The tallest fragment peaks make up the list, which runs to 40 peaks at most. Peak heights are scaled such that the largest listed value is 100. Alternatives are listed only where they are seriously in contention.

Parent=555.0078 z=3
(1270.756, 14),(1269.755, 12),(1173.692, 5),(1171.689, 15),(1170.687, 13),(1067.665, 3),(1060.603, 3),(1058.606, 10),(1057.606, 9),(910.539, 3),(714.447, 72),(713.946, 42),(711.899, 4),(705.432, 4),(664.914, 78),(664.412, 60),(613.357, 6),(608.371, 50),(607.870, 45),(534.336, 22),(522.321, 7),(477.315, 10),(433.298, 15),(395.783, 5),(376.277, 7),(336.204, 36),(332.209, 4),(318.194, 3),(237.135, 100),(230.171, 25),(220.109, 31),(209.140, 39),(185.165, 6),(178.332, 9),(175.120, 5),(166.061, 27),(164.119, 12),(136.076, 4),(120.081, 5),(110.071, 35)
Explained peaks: {"376.277": "y1", "433.298": "y2", "395.783": "y3++", "477.315": "y4++", "1067.665": "y5", "534.336": "y5++", "607.870": "y6++", "664.412": "y7++", "713.946": "y8++", "237.135": "b2", "336.204": "b3", "705.432": "y8-NH3++", "318.194": "b3-H2O", "209.140": "a2", "110.071": "immonium H", "120.081": "immonium F", "136.076": "immonium Y", "230.171": "cleaved tag", "608.371": "y6++ iso1", "664.914": "y7++ iso1", "714.447": "y8++ iso1"}
Possible peptides:
- VHVIFNYK[+229.1629]GK[+229.1629]: 99%
Molecular formula: C74[13C]8H129N17[15N]2O17
Precursor mass error: -0.4 ppm
Bond coverage: 8 of 9
Neutral mass: 1662.002 Da

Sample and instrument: Taxon: Homo sapiens. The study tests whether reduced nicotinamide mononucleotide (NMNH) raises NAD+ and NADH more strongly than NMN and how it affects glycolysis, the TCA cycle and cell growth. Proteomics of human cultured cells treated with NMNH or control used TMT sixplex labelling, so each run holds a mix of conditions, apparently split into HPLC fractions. Conditions of this sample: material: cultured cells. Digest: trypsin. Spectra from Orbitrap Fusion Lumos, fragmentation method HCD.